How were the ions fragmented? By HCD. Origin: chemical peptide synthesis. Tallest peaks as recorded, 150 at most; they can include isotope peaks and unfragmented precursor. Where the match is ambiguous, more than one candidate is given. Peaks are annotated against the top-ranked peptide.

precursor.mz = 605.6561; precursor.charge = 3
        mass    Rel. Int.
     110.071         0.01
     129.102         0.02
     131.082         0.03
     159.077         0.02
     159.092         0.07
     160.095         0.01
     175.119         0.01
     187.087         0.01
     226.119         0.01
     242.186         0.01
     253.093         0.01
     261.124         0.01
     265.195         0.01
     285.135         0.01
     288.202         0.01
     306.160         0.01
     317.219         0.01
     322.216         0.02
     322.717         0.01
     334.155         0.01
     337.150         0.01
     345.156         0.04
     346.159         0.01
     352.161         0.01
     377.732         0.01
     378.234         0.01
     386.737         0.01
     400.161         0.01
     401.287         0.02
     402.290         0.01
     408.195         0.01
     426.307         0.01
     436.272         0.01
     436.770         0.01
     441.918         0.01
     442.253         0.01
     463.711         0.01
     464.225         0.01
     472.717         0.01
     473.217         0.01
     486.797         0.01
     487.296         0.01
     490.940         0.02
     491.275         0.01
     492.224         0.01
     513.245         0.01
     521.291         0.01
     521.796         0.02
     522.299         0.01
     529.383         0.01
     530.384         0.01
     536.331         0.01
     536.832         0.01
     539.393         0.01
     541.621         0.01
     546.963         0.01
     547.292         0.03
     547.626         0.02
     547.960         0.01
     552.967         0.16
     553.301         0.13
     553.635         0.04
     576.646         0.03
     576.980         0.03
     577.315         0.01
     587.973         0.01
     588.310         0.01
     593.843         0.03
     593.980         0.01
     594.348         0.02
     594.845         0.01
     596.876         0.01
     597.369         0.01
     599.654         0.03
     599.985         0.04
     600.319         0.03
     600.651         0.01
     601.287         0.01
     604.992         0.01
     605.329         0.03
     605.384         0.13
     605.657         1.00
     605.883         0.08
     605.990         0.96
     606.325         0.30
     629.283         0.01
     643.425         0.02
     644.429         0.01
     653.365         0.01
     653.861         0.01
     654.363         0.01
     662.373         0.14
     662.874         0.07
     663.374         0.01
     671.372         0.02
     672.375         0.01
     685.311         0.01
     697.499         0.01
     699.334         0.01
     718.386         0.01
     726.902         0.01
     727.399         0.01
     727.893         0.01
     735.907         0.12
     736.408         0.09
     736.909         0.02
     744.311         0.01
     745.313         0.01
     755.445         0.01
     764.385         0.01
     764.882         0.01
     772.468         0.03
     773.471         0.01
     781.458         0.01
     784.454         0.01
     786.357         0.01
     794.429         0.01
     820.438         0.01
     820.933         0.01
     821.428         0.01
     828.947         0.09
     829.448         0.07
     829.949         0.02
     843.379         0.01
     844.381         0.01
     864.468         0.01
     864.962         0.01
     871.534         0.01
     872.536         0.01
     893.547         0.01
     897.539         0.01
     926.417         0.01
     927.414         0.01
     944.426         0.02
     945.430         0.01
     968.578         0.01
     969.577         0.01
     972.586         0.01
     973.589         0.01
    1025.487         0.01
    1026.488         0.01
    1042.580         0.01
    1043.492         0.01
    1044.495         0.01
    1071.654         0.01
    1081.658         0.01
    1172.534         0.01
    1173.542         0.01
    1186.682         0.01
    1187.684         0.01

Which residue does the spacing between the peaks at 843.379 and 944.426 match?
A residue mass of 101.048, that of threonine (T), matches the observed gap of 101.047.

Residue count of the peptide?
Number of residues: 15.

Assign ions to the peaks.
m/z 175.119: y1 +R
m/z 288.202: y2 +I
m/z 401.287: y3 +L
m/z 529.383: y4 +K
m/z 265.195: y4^2
m/z 643.425: y5 +N
m/z 322.216: y5^2
m/z 772.468: y6 +E
m/z 386.737: y6^2
m/z 871.534: y7 +V
m/z 436.272: y7^2
m/z 972.586: y8 +T
m/z 486.797: y8^2
m/z 1071.654: y9 +V
m/z 536.331: y9^2
m/z 1186.682: y10 +D
m/z 593.843: y10^2
m/z 662.373: y11^2 +H
m/z 735.907: y12^2 +F
m/z 490.940: y12^3
m/z 828.947: y13^2 +W
m/z 552.967: y13^3
m/z 864.468: y14^2 +A
m/z 576.646: y14^3
m/z 159.077: b2 +SA
m/z 345.156: b3 +W
m/z 492.224: b4 +F
m/z 629.283: b5 +H
m/z 744.311: b6 +D
m/z 843.379: b7 +V
m/z 944.426: b8 +T
m/z 472.717: b8^2
m/z 1043.492: b9 +V
m/z 1172.534: b10 +E
m/z 764.385: b13^2 +NKL
m/z 755.445: y6-NH3
m/z 377.732: y6-H2O^2
m/z 653.365: y11-H2O^2
m/z 653.861: y11-NH3^2
m/z 726.902: y12-H2O^2
m/z 727.399: y12-NH3^2
m/z 820.438: y13-NH3^2
m/z 926.417: b8-H2O
m/z 463.711: b8-H2O^2
m/z 1025.487: b9-H2O
m/z 513.245: b9-H2O^2
m/z 699.334: b12-NH3^2
m/z 131.082: a2
m/z 601.287: a5
m/z 599.654: precursor-H2O^3
m/z 599.985: precursor-NH3^3
m/z 605.657: precursor^3
m/z 242.186: internal-KL
m/z 253.093: internal-HD
m/z 285.135: internal-FH
m/z 306.160: internal-WF-CO
m/z 334.155: internal-WF
m/z 352.161: internal-HDV
m/z 400.161: internal-FHD
m/z 110.071: immonium H
m/z 159.092: immonium W
m/z 160.095: immonium W M+1
m/z 322.717: y5^2 M+1
m/z 346.159: b3 M+1
m/z 378.234: y6-H2O^2 M+1
m/z 402.290: y3 M+1
m/z 436.770: y7^2 M+1
m/z 473.217: b8^2 M+1
m/z 487.296: y8^2 M+1
m/z 491.275: y12^3 M+1
m/z 530.384: y4 M+1
m/z 536.832: y9^2 M+1
m/z 553.301: y13^3 M+1
m/z 553.635: y13^3 M+2
m/z 576.980: y14^3 M+1
m/z 577.315: y14^3 M+2
m/z 594.348: y10^2 M+1
m/z 594.845: y10^2 M+2
m/z 600.319: precursor-NH3^3 M+1
m/z 600.651: precursor-NH3^3 M+2
m/z 605.990: precursor^3 M+1
m/z 606.325: precursor^3 M+2
m/z 644.429: y5 M+1
m/z 654.363: y11-NH3^2 M+1
m/z 662.874: y11^2 M+1
m/z 663.374: y11^2 M+2
m/z 736.408: y12^2 M+1
m/z 736.909: y12^2 M+2
m/z 745.313: b6 M+1
m/z 764.882: b13^2 M+1
m/z 773.471: y6 M+1
m/z 820.933: y13-NH3^2 M+1
m/z 821.428: y13-NH3^2 M+2
m/z 829.448: y13^2 M+1
m/z 829.949: y13^2 M+2
m/z 844.381: b7 M+1
m/z 864.962: y14^2 M+1
m/z 872.536: y7 M+1
m/z 927.414: b8-H2O M+1
m/z 945.430: b8 M+1
m/z 973.589: y8 M+1
m/z 1026.488: b9-H2O M+1
m/z 1044.495: b9 M+1
m/z 1173.542: b10 M+1
m/z 1187.684: y10 M+1

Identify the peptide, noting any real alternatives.
- SAWFHDVTVENKLIR (99%)